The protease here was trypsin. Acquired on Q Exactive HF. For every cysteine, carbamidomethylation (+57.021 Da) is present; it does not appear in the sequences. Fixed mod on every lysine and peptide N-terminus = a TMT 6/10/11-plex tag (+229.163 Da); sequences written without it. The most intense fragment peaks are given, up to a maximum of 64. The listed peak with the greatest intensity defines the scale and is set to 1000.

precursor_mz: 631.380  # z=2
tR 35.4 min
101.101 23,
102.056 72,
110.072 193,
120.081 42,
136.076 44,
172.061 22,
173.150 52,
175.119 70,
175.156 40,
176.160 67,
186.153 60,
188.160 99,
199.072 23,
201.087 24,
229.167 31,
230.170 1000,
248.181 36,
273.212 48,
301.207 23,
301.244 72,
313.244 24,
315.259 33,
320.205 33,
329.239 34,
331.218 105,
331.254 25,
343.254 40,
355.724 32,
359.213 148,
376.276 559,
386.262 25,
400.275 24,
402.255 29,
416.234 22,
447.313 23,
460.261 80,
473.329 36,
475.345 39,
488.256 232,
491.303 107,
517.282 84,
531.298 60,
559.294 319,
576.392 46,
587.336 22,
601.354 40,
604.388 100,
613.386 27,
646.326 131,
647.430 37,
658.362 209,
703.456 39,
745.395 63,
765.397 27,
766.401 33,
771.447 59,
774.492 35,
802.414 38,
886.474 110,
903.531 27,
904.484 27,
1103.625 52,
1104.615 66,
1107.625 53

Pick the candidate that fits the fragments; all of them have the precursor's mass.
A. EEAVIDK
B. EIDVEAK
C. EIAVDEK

Chosen: A (EEAVIDK). Totals of matched b and y ions: 12 for A, 5 for B and 4 for C.

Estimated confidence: 85%
Fragment ions:
imm E: 102.06
int EA: 201.09
tag ion: 230.17
a1: 331.22
b1: 359.21
y1: 376.28
a2: 460.26
b2: 488.26
y2: 491.30
a3: 531.30
b3: 559.29
y3: 604.39
b4: 658.36
y4: 703.46
b5: 771.45
y5: 774.49
b6: 886.47
y6: 903.53